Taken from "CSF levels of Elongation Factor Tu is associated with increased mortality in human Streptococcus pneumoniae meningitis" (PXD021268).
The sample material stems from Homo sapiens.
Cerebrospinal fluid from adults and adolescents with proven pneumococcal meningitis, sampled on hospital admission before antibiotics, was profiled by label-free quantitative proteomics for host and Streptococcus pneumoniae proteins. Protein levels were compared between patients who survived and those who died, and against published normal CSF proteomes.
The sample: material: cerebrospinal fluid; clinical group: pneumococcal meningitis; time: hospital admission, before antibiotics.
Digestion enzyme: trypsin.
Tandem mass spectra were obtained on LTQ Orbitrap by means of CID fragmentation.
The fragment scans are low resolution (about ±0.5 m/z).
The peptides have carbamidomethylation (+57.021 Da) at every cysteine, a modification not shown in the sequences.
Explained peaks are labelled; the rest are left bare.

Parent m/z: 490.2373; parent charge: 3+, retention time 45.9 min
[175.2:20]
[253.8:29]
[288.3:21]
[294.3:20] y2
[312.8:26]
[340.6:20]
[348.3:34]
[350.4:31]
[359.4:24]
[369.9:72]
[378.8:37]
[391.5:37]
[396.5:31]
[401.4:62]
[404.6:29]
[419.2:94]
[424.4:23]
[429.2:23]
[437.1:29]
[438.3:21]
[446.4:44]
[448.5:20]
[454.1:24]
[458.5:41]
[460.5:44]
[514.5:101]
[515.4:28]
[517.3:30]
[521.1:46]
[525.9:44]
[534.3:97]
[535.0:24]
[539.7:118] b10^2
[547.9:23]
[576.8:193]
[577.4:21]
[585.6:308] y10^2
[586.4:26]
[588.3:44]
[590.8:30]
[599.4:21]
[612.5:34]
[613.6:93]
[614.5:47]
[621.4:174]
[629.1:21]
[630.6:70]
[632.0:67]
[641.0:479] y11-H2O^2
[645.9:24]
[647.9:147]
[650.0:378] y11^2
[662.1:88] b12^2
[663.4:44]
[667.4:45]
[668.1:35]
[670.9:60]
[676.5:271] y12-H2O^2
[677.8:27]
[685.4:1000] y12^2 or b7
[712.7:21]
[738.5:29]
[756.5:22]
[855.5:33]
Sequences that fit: {"VAEGTQVLELPFK plus a calcium ion in place of two protons (+37.947 Da), site not determined": "90%"}
Source protein: Antithrombin-III (SERPINC1, P01008)
Location: 295-307
Observed mass: 1467.690 Da